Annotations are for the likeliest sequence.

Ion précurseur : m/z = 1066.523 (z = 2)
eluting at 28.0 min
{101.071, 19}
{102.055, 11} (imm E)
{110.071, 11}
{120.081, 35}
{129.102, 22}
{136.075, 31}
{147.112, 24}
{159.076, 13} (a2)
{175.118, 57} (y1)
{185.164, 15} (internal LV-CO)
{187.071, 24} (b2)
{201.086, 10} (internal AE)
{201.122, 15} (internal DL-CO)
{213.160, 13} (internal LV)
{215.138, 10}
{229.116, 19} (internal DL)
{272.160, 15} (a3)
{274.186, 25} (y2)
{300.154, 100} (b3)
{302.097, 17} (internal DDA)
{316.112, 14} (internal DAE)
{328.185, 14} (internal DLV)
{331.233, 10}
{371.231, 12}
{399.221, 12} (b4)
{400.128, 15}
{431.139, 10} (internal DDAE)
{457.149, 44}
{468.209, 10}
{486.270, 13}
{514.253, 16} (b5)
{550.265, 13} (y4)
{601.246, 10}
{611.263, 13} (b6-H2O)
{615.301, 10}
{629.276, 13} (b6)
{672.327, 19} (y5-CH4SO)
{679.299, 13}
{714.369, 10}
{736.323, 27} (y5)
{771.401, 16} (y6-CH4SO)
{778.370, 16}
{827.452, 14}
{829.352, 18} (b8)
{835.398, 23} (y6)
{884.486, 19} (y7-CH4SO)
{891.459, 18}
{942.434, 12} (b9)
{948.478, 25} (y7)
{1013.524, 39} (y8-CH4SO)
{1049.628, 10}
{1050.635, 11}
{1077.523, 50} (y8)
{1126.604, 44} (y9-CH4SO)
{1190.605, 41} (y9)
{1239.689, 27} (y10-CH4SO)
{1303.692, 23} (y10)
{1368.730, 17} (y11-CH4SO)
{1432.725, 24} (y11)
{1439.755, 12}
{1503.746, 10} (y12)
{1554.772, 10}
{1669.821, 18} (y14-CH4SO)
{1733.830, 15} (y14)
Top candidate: ADLVDDAELLELVE[+57.0215]M[+15.9949]EVR
How sure: 0.45
Other possibilities: ADLVDDAELLE[+57.0215]LVEM[+15.9949]EVR (confidence 0.25)
These differ only in where the modification sits.

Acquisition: Digestion of the proteins employed trypsin. Run on Q Exactive HF, fragmented with HCD.